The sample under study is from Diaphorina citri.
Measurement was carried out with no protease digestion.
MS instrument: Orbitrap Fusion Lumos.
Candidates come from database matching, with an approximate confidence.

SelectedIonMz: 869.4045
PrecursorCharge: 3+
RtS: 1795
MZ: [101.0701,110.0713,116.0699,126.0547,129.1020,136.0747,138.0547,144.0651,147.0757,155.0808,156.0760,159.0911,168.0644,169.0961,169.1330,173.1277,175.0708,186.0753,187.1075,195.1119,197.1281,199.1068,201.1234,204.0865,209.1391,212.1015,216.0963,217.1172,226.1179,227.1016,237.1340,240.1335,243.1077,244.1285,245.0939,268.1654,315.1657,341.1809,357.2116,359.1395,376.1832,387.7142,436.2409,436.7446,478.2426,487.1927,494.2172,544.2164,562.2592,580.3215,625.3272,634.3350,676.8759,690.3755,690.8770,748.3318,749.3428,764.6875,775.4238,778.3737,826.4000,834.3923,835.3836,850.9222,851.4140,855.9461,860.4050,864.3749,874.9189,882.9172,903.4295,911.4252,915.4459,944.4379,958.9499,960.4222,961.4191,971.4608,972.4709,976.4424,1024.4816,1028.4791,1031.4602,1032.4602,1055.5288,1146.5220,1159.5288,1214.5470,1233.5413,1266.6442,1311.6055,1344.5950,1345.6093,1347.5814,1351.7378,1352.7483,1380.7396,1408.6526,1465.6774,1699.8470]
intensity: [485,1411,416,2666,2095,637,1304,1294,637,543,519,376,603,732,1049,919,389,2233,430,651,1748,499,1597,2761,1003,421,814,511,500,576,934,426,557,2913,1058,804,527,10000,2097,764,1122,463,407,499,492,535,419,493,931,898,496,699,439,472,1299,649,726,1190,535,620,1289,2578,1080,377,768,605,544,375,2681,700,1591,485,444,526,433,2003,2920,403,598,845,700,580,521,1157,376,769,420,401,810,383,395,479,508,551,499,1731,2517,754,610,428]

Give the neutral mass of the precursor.
2605.192 Da, calculated as (m/z − 1.00728) × 3.

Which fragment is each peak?
147.0757 y1+ | 244.1285 y2+ | 341.1809 y3+ | 478.2426 y4+ | 834.3923 y7+ | 971.4608 y8+ | 1028.4791 y9+ | 1344.5950 y12+ | 826.4000 y15++ | 874.9189 y16++ | 903.4295 y17++ | 1024.4816 y19++ | 1146.5220 y21++ | 764.6875 y21+++ | 201.1234 b2+ | 315.1657 b3+ | 226.1179 y2-H2O+ | 227.1016 y2-NH3+ | 958.9499 y18-NH3++ | 173.1277 a2+ | 268.1654 PIG internal | 359.1395 NPM(+15.99) internal | 487.1927 PM(+15.99)NQ internal | 494.2172 HPMQ internal | 544.2164 PM(+15.99)NQG internal | 101.0701 imm. Q | 110.0713 imm. H | 1345.6093 y12+ isotope

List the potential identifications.
- SLNPM(+15.99)NQGPPPIGQMGHPMQHPPQ 0.98